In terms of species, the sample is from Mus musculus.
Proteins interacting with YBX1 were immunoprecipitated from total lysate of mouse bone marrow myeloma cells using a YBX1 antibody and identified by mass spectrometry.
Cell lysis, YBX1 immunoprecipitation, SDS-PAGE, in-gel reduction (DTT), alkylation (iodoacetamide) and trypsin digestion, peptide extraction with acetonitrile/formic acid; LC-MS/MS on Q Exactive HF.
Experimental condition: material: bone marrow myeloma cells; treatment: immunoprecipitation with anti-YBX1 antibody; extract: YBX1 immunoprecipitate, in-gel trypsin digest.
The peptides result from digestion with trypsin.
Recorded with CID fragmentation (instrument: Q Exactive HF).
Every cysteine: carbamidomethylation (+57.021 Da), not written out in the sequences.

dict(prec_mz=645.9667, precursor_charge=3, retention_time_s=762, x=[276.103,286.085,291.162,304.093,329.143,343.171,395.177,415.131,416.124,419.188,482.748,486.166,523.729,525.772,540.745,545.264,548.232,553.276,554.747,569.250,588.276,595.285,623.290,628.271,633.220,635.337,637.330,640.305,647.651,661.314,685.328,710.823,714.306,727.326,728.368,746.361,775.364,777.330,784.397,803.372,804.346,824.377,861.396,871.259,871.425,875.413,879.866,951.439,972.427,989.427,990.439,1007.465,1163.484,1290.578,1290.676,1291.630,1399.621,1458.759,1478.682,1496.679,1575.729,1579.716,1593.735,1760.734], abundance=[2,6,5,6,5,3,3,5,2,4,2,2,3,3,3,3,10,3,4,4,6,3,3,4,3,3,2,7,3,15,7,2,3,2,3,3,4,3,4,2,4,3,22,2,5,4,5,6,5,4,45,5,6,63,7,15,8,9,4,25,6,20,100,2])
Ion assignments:
y3	291.162
y6	685.328
y6 2+	343.171
y7	784.397
y8	871.425
y11 2+	623.290
y13	1399.621
y14	1496.679
y15	1593.735
y14-H2O	1478.682
y15-H2O	1575.729
Peptide: ENVPPGPE[Methyl]ACSVHQEGSK
ID confidence: tentative
Measured neutral mass: 1934.878 Da